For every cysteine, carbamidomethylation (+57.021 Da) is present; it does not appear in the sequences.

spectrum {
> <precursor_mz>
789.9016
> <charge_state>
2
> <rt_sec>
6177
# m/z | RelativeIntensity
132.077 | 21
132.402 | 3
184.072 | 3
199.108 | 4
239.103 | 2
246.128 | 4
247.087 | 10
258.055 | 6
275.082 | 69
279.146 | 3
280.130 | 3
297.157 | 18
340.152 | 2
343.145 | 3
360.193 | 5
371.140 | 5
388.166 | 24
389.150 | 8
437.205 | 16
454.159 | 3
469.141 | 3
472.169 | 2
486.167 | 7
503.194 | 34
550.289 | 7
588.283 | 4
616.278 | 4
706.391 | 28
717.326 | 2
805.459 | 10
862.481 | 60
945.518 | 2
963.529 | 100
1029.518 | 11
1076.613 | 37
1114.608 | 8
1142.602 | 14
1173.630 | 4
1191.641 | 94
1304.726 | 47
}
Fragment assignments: 199.108 = internal PT | 239.103 = y2 | 247.087 = a2 | 258.055 = b2-NH3 | 275.082 = b2 | 340.152 = y3 | 371.140 = b3-NH3 | 388.166 = b3 | 389.150 = internal CID | 437.205 = y4 | 486.167 = b4-NH3 | 503.194 = b4 | 550.289 = y5 | 588.283 = a5 | 616.278 = b5 | 706.391 = y6 | 717.326 = b6 | 805.459 = y7 | 862.481 = y8 | 945.518 = y9-H2O | 963.529 = y9 | 1029.518 = b9 | 1076.613 = y10 | 1114.608 = a10 | 1142.602 = b10 | 1173.630 = y11-H2O | 1191.641 = y11 | 1304.726 = y12
Possible identities: {"NCIDITGVRLPTGY": "99%"}
Modified residues: only the fixed ones
Molecular formula: C68H111N19O22S
Precursor mass error: +0.9 ppm
Share of listed intensity explained: 90%
Bonds covered: 11 of 13
Source protein: Vesicular integral-membrane protein VIP36 (LMAN2, Q12907)
Position in protein: 238-251
Taxon: Homo sapiens

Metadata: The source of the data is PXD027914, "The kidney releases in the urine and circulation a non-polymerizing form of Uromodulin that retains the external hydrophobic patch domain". The sample originates from Homo sapiens. Immunoprecipitation with anti-THP+EHP antibody; urea denaturation, TCEP reduction, chloroacetamide alkylation, PNGase F deglycosylation, trypsin/LysC or chymotrypsin digestion, C18 cleanup; Orbitrap Fusion Lumos (CID or EThcD) or Exploris 480 with FAIMS. Recorded for this sample: method: Orbitrap Fusion Lumos, chymotrypsin digest, EThcD. Peptides were generated by digestion with chymotrypsin. Ions fragmented via HCD.